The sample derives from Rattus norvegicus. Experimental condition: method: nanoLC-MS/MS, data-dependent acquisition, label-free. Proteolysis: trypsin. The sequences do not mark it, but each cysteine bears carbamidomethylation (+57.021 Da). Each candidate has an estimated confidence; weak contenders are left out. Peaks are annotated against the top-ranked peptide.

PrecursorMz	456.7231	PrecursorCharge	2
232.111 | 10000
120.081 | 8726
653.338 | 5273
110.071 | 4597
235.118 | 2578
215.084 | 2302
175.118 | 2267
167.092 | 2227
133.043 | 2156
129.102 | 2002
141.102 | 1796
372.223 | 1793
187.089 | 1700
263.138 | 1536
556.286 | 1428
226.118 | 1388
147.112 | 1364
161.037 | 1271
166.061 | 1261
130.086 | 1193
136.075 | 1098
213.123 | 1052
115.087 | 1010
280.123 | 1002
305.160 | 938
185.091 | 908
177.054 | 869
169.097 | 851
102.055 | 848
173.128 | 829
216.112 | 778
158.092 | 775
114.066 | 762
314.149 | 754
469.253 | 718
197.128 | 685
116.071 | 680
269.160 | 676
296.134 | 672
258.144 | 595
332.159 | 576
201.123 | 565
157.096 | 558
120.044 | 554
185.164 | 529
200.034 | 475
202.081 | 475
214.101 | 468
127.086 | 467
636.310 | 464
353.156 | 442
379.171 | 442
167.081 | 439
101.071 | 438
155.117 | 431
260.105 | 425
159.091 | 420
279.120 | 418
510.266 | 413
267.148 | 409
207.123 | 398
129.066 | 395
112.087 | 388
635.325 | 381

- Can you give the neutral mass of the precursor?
  Subtract 1.00728 from the m/z and multiply the result by 2: 911.432 Da.

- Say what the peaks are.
  232.11 → a_2
120.08 → Imm-F
653.34 → y_5
175.12 → y_1
133.04 → a_1
556.29 → y_4
305.16 → y_2-NH3
158.09 → y_1-NH3
314.15 → internal PSF-H2O
469.25 → y_3
332.16 → internal PSF
636.31 → y_5-NH3
260.11 → b_2
112.09 → Imm-R-NH3
635.33 → y_5-H2O

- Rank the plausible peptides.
  1) CVPSFFR: 0.95

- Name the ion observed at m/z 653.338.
  m/z 653.338, ion y_5, the last 5 residues (PSFFR), charge 1+.